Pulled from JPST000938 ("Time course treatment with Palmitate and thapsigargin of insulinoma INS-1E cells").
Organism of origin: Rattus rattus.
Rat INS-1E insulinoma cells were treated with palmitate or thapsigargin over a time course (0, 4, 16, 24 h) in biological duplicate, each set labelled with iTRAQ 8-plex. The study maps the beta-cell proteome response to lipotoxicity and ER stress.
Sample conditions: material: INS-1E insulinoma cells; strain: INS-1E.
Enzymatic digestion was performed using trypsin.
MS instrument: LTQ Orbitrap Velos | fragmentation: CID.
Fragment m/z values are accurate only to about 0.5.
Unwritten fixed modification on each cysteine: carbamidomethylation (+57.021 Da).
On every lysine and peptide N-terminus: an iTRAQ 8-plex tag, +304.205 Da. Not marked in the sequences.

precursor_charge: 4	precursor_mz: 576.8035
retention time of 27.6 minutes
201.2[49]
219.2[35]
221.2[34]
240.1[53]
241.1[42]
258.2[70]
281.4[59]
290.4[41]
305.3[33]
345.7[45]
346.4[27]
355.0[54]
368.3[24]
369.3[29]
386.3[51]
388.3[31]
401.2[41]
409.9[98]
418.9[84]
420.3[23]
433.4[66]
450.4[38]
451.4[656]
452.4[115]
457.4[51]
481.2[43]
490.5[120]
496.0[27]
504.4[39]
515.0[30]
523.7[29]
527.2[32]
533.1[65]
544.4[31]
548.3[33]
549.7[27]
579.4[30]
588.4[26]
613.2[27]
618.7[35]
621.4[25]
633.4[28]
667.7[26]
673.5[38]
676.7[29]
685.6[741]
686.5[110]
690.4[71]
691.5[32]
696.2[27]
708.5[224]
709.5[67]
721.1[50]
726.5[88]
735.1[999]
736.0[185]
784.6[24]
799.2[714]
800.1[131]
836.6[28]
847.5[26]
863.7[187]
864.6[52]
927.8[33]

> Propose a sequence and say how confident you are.
1. QAEENLHDQVQEQK (99%)

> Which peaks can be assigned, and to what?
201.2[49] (unassigned)
219.2[35] (unassigned)
221.2[34] (unassigned)
240.1[53] (unassigned)
241.1[42] (unassigned)
258.2[70] (unassigned)
281.4[59] (unassigned)
290.4[41] (unassigned)
305.3[33] (unassigned)
345.7[45] (unassigned)
346.4[27] (unassigned)
355.0[54] (unassigned)
368.3[24] (unassigned)
369.3[29] (unassigned)
386.3[51] (unassigned)
388.3[31] (unassigned)
401.2[41] (unassigned)
409.9[98] (unassigned)
418.9[84] (y4++)
420.3[23] (unassigned)
433.4[66] (unassigned)
450.4[38] (unassigned)
451.4[656] (y1)
452.4[115] (y1 isotope)
457.4[51] (unassigned)
481.2[43] (unassigned)
490.5[120] (unassigned)
496.0[27] (unassigned)
504.4[39] (b2)
515.0[30] (unassigned)
523.7[29] (unassigned)
527.2[32] (unassigned)
533.1[65] (unassigned)
544.4[31] (unassigned)
548.3[33] (unassigned)
549.7[27] (unassigned)
579.4[30] (y2)
588.4[26] (unassigned)
613.2[27] (unassigned)
618.7[35] (unassigned)
621.4[25] (unassigned)
633.4[28] (b3)
667.7[26] (unassigned)
673.5[38] (unassigned)
676.7[29] (unassigned)
685.6[741] (b9++)
686.5[110] (unassigned)
690.4[71] (unassigned)
691.5[32] (unassigned)
696.2[27] (unassigned)
708.5[224] (y3)
709.5[67] (y3 isotope)
721.1[50] (unassigned)
726.5[88] (unassigned)
735.1[999] (b10++)
736.0[185] (unassigned)
784.6[24] (unassigned)
799.2[714] (b11++)
800.1[131] (unassigned)
836.6[28] (unassigned)
847.5[26] (unassigned)
863.7[187] (b12++)
864.6[52] (unassigned)
927.8[33] (unassigned)

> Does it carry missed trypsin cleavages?
Missed cleavages: none.